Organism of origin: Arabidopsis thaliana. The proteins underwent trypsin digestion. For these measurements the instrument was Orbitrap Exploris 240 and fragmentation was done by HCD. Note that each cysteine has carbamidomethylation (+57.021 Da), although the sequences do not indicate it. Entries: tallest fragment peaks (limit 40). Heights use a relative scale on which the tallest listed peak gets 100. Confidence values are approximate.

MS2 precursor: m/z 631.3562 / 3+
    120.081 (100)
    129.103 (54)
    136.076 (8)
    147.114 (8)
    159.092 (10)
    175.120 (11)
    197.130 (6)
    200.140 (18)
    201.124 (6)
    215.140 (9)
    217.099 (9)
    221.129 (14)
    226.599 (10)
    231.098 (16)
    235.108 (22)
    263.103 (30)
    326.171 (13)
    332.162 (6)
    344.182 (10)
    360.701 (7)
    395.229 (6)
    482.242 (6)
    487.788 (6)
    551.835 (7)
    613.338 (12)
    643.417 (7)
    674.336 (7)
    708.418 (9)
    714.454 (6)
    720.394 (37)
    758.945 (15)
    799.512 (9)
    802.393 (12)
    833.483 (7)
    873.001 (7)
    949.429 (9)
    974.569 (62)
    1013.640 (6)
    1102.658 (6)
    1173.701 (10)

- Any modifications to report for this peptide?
  Negative.

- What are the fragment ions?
  Imm-F: 120.081
Imm-Y: 136.076
y1: 175.120
internal IT-H2O: 197.130
internal AK: 200.140
internal IT: 215.140
internal TE: 231.098
a2: 235.108
b2: 263.103
internal ITE-H2O: 326.171
internal PYA: 332.162
internal ITE: 344.182
y8^2: 487.788
y9^2: 551.835
y5: 643.417
y12^2: 708.418
y6: 714.454
y13^2: 758.945
y15^2: 873.001
y8: 974.569
y9: 1102.658
y10: 1173.701

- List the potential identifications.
  FDITEIAKPYALELLR (99%)
Probable co-eluting peptide: WAM[Oxidation]LGVAGM[Oxidation]LLPEVFTK, 3+, precursor 632.33. Ions: y1 147.114, y3 395.229, b6 674.336, y6 720.394, b8 802.393, y7 833.483, b9 949.429